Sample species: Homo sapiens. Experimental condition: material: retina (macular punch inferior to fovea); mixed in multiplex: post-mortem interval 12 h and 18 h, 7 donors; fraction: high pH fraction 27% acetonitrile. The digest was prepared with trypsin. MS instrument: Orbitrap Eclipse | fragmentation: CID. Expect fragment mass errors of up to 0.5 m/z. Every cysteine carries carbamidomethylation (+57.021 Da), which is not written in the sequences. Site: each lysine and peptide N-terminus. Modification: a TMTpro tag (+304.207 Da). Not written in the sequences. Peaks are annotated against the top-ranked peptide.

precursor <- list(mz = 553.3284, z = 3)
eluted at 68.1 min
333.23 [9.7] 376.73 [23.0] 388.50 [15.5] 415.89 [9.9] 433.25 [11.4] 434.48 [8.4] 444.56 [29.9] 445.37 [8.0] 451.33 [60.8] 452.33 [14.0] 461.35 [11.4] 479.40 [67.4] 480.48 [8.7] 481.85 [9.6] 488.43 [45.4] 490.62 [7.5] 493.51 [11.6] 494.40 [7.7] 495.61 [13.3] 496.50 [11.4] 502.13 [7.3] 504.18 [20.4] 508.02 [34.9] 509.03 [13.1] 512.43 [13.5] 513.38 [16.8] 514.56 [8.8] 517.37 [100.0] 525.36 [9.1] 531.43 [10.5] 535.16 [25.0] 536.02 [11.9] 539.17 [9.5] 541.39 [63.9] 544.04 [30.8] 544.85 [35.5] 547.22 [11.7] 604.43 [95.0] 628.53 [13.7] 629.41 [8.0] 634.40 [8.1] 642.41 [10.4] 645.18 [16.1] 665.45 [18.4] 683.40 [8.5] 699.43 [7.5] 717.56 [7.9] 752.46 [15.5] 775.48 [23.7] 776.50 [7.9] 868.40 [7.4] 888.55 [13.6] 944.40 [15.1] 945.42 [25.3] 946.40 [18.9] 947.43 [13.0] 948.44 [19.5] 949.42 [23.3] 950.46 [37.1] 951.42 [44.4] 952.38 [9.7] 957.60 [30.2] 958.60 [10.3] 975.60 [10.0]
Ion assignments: y1 +K = 451.33, y3 +MT = 683.40, b4 = 775.48, b4++ = 388.50, b5 +L = 888.55, b6 +S = 975.60, b6++ = 488.43, b8++ +MT = 604.43, y3-H2O = 665.45, b6-H2O++ = 479.40, b7-H2O++ = 544.85, y1-H2O or y5-H2O++ = 433.25, y1 isotope = 452.33, b4 isotope = 776.50
Proposed peptide: VELELSMTK (strong)
Modified residues: only the fixed ones; Elemental formula: C61[13C]14H130N12[15N]4O22S; Precursor mass error: +1.0 ppm; Intensity explained: 32%; Bond coverage: 4 of 8; Protein: Rootletin (CROCC, Q5TZA2); Residues: 718-726; Organism: Homo sapiens; Stretches of unproven order: V1-E4, M7-T8